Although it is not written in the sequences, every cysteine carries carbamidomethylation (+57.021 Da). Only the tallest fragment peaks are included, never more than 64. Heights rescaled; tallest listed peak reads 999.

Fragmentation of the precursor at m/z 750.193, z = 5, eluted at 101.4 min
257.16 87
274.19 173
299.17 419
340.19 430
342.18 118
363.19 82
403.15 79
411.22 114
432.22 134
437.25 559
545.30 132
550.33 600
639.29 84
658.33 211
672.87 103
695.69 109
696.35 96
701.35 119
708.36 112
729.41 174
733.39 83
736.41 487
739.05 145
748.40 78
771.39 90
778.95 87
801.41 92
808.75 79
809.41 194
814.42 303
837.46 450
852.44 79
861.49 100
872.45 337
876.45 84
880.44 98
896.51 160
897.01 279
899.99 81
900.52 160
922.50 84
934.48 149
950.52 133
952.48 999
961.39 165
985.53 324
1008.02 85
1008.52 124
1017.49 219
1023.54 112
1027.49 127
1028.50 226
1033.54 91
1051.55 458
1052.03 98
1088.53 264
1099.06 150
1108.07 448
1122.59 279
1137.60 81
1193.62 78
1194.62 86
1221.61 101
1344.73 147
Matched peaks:
| m/z | ion |
|---|---|
| 257.16 | y2-NH3 |
| 274.19 | y2 |
| 340.19 | internal-LPE |
| 411.22 | internal-PELA |
| 437.25 | y3 |
| 550.33 | y4 |
| 701.35 | b20^3+ |
| 736.41 | y5 |
| 739.05 | b21^3+ |
| 814.42 | b23^3+ |
| 837.46 | y6 |
| 934.48 | y7-H2O |
| 952.48 | y7 |
| 961.39 | b9 |
| 1008.02 | b19^2+ |
| 1008.52 | b19^2+ isotope |
| 1033.54 | y8-H2O |
| 1051.55 | y8 |
| 1099.06 | b21-H2O^2+ |
| 1108.07 | b21^2+ |
| 1122.59 | y9 |
| 1193.62 | y10 |
Likeliest peptide: GTN[Deamidated]DKESPMPAIHKPPISLSLPELAAVDTWLYVR
Probability: 75%
Alternatives: none close
Precursor neutral mass: 3745.929 Da

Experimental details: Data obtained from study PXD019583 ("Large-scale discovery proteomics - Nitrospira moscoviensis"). The analysed material came from Nitrospira moscoviensis. Sample details: run type: fraction series; strain: M-1; genome: NZ_CP011801.1; material: cells; medium: NOB mineral salts medium with nitrite; setting: membrane bioreactor, steady state; extract: soluble protein fraction, high pH reversed-phase fractionated; fraction: high pH fraction 8. Protease for the digest: trypsin. Instrument: Q Exactive.